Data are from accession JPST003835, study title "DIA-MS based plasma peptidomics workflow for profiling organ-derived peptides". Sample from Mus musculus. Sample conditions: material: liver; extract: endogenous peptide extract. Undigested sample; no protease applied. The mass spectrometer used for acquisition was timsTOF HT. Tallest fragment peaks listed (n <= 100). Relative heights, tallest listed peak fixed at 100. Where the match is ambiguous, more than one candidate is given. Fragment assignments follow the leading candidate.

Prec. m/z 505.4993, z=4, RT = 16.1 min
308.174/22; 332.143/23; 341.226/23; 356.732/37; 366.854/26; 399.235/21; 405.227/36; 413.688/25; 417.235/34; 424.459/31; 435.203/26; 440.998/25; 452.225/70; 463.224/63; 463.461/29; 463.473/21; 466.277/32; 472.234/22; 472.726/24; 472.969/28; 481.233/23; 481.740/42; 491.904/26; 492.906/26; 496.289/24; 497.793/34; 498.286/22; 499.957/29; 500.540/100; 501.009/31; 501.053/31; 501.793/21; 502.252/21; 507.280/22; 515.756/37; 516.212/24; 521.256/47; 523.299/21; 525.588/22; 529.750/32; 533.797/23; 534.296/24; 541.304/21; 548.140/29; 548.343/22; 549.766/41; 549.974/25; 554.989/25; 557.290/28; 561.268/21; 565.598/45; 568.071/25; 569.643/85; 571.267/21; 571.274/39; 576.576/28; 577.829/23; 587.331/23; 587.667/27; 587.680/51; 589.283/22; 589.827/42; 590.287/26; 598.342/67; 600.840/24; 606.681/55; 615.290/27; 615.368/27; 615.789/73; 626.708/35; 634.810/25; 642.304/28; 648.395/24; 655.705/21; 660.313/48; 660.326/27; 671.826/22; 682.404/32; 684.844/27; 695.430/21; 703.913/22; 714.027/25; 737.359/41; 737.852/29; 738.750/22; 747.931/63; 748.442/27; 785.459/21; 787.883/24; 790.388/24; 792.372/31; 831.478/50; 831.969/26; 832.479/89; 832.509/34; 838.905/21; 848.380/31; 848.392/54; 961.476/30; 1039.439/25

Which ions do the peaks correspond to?
452.225 [y3], 589.283 [y4], 660.326 [y5], 848.380 [y7], 961.476 [y8], 481.233 [y8^2], 549.766 [y9^2], 366.854 [y9^3], 615.290 [y10^2], 737.359 [y12^2], 491.904 [y12^3], 787.883 [y13^2], 525.588 [y13^3], 571.267 [y14^3], 308.174 [b3], 790.388 [b7], 529.750 [b9^2], 561.268 [b15^3], 435.203 [y3-17], 571.274 [y4-18], 472.726 [y8-17^2]

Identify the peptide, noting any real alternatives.
LGHHTPFMHLGMAHNYR (99%)

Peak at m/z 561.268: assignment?
m/z 561.268 is identified as b15^3, representing the first 15 residues (LGHHTPFMHLGMAHN), charge 3+.

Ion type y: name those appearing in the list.
y3, y4, y5, y7, y8, y9, y10, y12, y13 and y14.

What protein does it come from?
Alpha-aminoadipic semialdehyde synthase, mitochondrial (Aass, Q99K67), residues 173 to 189.

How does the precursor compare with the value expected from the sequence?
Error in ppm: +8.2 (calculated m/z 505.4952).